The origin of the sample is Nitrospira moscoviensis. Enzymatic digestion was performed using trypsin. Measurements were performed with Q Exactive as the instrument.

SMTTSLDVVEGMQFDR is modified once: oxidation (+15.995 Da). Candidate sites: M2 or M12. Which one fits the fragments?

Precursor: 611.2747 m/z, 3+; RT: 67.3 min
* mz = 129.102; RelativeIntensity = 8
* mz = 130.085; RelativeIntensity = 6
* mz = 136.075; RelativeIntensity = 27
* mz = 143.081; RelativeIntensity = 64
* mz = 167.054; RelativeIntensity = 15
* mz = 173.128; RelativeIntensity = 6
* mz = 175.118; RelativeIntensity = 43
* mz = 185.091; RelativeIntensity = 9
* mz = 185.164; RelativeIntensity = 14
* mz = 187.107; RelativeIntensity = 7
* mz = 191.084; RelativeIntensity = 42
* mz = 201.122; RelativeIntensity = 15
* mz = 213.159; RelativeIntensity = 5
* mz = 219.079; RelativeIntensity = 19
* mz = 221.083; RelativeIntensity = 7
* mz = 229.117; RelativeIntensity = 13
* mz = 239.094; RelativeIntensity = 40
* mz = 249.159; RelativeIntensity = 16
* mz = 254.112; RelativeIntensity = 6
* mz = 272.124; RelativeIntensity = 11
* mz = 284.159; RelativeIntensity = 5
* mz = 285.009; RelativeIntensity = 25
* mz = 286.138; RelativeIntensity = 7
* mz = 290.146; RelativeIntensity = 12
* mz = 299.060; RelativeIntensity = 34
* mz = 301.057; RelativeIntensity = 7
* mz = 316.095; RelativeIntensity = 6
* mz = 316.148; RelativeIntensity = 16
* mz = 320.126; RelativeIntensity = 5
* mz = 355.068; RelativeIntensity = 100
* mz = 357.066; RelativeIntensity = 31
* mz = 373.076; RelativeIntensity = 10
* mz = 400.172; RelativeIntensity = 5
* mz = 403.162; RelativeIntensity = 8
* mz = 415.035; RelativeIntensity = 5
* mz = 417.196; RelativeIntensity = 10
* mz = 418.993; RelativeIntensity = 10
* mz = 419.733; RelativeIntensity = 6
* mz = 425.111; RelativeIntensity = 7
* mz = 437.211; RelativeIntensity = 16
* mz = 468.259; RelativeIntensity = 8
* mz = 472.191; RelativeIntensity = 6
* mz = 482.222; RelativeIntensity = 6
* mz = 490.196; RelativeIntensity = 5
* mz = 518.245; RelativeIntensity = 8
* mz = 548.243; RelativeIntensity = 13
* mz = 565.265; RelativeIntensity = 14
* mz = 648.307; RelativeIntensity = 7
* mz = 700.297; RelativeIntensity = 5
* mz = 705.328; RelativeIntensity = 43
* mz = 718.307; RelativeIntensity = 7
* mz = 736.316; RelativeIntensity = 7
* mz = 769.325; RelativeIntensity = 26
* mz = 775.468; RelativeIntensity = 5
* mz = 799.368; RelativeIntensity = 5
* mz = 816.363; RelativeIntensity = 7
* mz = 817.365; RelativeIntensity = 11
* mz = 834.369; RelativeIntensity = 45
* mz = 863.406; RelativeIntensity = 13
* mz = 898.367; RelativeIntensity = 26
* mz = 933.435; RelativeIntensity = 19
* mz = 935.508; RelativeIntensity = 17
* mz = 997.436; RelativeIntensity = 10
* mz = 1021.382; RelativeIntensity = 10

The peptide is SMTTSLDVVEGM(ox)QFDR; the site is M12. b2 at 219.079, y6 at 769.325 and y7 at 898.367: consistent with M12, not with M2.

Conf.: 0.99
Fragment ions:
m/z 834.369: y7-CH4SO
m/z 175.118: y1
m/z 705.328: y6-CH4SO
m/z 191.084: a2
m/z 769.325: y6
m/z 898.367: y7
m/z 219.079: b2
m/z 933.435: y8-CH4SO
m/z 316.148: int. SLD
m/z 437.211: y3
m/z 565.265: y4
m/z 548.243: y4-NH3
m/z 290.146: y2
m/z 817.365: b8-H2O
m/z 997.436: y8
m/z 417.196: int. TSLD
m/z 403.162: b4-H2O
m/z 648.307: y5-CH4SO
m/z 286.138: int. VEG
m/z 718.307: b7-H2O
m/z 736.316: b7
m/z 490.196: b5-H2O
m/z 320.126: b3